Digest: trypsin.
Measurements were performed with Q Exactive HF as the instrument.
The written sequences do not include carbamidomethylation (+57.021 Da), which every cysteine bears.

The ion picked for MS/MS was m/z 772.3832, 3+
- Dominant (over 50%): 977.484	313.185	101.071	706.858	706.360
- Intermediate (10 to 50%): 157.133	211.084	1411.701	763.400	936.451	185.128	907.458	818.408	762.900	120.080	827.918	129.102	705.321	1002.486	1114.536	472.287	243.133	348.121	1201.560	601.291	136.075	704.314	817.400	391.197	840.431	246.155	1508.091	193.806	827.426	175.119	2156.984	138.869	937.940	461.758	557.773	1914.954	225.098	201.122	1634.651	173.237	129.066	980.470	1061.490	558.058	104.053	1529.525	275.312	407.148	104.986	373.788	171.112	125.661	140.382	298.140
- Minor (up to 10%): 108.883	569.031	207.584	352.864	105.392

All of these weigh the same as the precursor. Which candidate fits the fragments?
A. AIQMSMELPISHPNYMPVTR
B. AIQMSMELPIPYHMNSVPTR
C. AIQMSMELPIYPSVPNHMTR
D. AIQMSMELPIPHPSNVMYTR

Candidate A. Per candidate, the matched b and y ions number 14 for A, 11 for B, 10 for C and 10 for D.

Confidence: 0.99
Fragment matches:
175.12: y1
472.29: y4
977.48: y8
1114.54: y9
557.77: y9(2+)
1201.56: y10
601.29: y10(2+)
1411.70: y12
706.36: y12(2+)
762.90: y13(2+)
827.43: y14(2+)
936.45: y16(2+)
185.13: b2
313.19: b3
818.41: y14-H2O(2+)
157.13: a2
201.12: int. IS
225.10: int. SH
243.13: int. EL
348.12: int. SME
101.07: Q immonium
104.05: M immonium
136.08: Y immonium
706.86: y12(2+) iso1
763.40: y13(2+) iso1